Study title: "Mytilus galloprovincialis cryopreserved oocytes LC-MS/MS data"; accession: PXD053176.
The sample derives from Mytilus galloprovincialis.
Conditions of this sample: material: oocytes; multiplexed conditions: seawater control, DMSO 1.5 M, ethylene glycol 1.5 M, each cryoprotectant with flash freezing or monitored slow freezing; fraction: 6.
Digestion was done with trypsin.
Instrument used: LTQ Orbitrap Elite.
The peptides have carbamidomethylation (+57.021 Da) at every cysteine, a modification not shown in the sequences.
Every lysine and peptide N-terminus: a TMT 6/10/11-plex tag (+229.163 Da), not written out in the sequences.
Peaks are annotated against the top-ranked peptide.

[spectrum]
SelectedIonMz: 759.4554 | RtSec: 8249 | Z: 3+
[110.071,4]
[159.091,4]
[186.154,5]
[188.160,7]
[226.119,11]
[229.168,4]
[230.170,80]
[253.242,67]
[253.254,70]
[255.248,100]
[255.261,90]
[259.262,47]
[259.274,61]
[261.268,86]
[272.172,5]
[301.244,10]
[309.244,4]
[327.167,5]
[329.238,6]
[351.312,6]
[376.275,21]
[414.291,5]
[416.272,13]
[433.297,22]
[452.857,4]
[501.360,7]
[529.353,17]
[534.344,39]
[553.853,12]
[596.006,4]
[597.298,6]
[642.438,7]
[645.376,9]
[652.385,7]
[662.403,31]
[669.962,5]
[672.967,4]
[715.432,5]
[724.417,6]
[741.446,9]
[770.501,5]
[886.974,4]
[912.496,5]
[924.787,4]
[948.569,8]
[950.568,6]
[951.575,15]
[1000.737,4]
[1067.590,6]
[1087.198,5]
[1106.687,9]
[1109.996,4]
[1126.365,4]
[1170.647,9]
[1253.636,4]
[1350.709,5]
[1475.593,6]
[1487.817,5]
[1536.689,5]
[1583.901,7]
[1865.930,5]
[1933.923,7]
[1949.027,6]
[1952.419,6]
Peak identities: y1 at 376.275; y3 at 652.385; y5 at 1106.687; y5++ at 553.853; b1 at 329.238; b2 at 416.272; b3 at 529.353; b4 at 642.438; b5 at 770.501; b9 at 1170.647; a1 at 301.244; a3 at 501.360; whole tag at 230.170
Hits:
1) VSLIQGIDDPKEFK (highly likely)
Modified residues: only the fixed ones
Formula: C96[13C]12H177N20[15N]3O29
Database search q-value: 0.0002
Species: Mytilus galloprovincialis
Precursor neutral mass: 2275.344 Da